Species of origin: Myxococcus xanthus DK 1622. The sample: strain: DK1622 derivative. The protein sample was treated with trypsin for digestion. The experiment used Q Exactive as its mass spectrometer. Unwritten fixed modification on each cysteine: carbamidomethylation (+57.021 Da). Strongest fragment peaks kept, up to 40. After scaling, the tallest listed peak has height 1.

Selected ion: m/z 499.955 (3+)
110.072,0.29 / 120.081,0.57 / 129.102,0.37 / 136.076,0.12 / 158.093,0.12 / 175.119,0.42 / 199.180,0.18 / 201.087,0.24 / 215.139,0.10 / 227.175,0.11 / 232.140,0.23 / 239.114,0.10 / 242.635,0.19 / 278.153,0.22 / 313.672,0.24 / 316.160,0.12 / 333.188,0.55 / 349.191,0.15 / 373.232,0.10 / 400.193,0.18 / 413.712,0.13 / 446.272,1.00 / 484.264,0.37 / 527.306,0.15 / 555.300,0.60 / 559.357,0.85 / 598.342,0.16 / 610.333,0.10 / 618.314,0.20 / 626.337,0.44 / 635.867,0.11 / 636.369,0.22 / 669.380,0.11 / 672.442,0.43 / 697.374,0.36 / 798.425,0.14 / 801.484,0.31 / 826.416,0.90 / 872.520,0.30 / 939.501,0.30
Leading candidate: RAGAQAAAELLLTGR
Estimated confidence: 0.99
Bonds covered: 10 of 14 | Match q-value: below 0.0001 | Species: Myxococcus xanthus | Neutral mass: 1496.843 Da | Order not shown by the fragments: R1-Q5
Labelled peaks:
110.072,0.29 <unknown> / 120.081,0.57 <unknown> / 129.102,0.37 <unknown> / 136.076,0.12 <unknown> / 158.093,0.12 <y1-17> / 175.119,0.42 <y1> / 199.180,0.18 <internal LL-28> / 201.087,0.24 <internal AE> / 215.139,0.10 <internal LT> / 227.175,0.11 <internal LL> / 232.140,0.23 <y2> / 239.114,0.10 <unknown> / 242.635,0.19 <b5^2> / 278.153,0.22 <b6^2> / 313.672,0.24 <b7^2> / 316.160,0.12 <y3-17> / 333.188,0.55 <y3> / 349.191,0.15 <b8^2> / 373.232,0.10 <unknown> / 400.193,0.18 <unknown> / 413.712,0.13 <b9^2> / 446.272,1.00 <y4> / 484.264,0.37 <b5> / 527.306,0.15 <a6> / 555.300,0.60 <b6> / 559.357,0.85 <y5> / 598.342,0.16 <y12-18^2> / 610.333,0.10 <unknown> / 618.314,0.20 <unknown> / 626.337,0.44 <b7> / 635.867,0.11 <unknown> / 636.369,0.22 <unknown> / 669.380,0.11 <a8> / 672.442,0.43 <y6> / 697.374,0.36 <b8> / 798.425,0.14 <a9> / 801.484,0.31 <y7> / 826.416,0.90 <b9> / 872.520,0.30 <y8> / 939.501,0.30 <b10>